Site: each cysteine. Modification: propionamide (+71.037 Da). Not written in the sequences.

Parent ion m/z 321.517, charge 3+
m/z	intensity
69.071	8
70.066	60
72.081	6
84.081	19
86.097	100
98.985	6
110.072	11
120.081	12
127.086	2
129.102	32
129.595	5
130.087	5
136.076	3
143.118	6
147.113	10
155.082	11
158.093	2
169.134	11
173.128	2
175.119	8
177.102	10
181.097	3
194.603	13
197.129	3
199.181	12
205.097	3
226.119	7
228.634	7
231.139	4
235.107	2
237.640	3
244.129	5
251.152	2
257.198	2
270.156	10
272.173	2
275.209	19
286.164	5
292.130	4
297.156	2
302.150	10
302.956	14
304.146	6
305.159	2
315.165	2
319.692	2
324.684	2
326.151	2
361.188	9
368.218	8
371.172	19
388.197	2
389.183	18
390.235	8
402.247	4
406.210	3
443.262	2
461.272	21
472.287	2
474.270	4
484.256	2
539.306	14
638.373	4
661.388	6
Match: PGFSIADKK (confidence 0.99)
Modifications: none | Intensity explained: 68% | Bond coverage: 7 of 8 | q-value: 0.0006 | From protein: Large ribosomal subunit protein uL5 (RPL11, P62913) | Location: 137-145 | Measured neutral mass: 961.529 Da | Residues whose order the peaks leave open: P1-G2
Assigned peaks: 147.113 = y1 +K | 275.209 = y2 +K | 390.235 = y3 +D | 461.272 = y4 +A | 231.139 = y4²⁺ | 661.388 = y6 +SI | 270.156 = y7³⁺ +F | 155.082 = b2 +PG | 302.150 = b3 +F | 389.183 = b4 +S | 129.102 = y1-H2O | 130.087 = y1-NH3 | 257.198 = y2-H2O | 129.595 = y2-NH3²⁺ | 443.262 = y4-H2O | 371.172 = b4-H2O | 484.256 = b5-H2O | 127.086 = a2 | 361.188 = a4 | 177.102 = int. GF-CO | 205.097 = int. GF | 235.107 = int. FS | 244.129 = int. DK | 292.130 = int. GFS | 315.165 = int. ADK | 70.066 = Imm-P | 84.081 = Imm-K-NH3 | 86.097 = Imm-L/I | 120.081 = Imm-F

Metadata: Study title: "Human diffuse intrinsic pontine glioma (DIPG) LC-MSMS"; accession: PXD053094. Species of origin: Homo sapiens. Sample details: material: anti-Flag immunoprecipitate from whole-cell lysate; extract: Flag affinity pull-down, SDS-PAGE gel bands. The peptides come from proteins digested with trypsin. Acquisition details: instrument Q Exactive HF, fragmentation HCD.